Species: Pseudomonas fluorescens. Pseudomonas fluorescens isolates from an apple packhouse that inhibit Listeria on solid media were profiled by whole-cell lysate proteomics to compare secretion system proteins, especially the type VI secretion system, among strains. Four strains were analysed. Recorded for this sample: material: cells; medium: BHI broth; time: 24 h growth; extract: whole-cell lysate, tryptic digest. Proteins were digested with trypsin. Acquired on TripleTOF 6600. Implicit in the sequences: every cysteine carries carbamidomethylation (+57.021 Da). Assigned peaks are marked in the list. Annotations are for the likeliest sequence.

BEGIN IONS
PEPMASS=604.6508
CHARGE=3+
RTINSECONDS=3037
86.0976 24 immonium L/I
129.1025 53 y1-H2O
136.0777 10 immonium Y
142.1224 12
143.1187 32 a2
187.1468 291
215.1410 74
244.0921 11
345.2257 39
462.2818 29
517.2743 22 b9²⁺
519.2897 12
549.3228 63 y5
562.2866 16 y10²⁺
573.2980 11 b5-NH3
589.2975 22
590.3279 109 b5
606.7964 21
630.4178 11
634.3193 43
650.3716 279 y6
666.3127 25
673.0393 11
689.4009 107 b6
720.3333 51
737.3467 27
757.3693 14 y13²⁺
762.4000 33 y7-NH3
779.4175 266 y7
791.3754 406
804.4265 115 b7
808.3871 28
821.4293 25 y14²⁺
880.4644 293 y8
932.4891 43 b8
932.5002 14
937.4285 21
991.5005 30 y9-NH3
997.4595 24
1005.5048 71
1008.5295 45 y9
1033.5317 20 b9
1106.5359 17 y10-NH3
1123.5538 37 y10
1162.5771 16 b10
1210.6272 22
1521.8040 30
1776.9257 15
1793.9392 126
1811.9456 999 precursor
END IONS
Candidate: GLKYQVDQTETSTTLK
Certainty: very high, 99%
PTMs: none; Chemical formula: C78H130N20O29; Theoretical neutral mass: 1810.9313 Da; Mass error: -0.4 ppm; Backbone bonds with an ion: 9 of 15; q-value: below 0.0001